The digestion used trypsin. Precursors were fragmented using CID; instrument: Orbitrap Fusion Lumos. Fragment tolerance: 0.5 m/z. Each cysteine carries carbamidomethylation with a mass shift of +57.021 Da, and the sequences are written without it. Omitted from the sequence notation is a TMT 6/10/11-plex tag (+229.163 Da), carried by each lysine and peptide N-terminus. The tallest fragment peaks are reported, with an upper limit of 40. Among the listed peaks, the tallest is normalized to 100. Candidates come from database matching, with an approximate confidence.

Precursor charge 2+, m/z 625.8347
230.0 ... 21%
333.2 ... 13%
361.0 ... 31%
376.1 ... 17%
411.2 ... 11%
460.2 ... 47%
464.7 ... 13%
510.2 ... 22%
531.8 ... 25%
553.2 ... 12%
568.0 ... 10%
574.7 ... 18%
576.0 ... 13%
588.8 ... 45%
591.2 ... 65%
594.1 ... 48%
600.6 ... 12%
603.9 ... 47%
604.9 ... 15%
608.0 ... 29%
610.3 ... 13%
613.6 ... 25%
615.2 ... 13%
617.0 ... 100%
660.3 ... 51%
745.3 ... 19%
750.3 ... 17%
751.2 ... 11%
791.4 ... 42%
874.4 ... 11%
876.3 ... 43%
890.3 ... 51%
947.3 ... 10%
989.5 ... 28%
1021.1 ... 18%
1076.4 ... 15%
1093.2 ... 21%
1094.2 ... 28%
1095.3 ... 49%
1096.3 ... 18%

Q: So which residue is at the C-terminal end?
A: Arginine, i.e. R.

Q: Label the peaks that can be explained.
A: 333.2 [a(1)], 361.0 [b(1)], 460.2 [b(2)], 591.2 [b(3)], 617.0 [precursor-H2O²⁺], 660.3 [y(6)], 745.3 [b(5)], 791.4 [y(7)], 876.3 [b(6)], 890.3 [y(8)], 989.5 [b(7)], 1076.4 [b(8)]

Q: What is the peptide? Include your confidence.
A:
1. MVMPGMISR	almost certain, 99%

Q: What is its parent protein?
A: Sodium/glucose cotransporter 2 (Slc5a2, Q923I7), residues 326 to 334 (other genes whose proteins hold it: 4).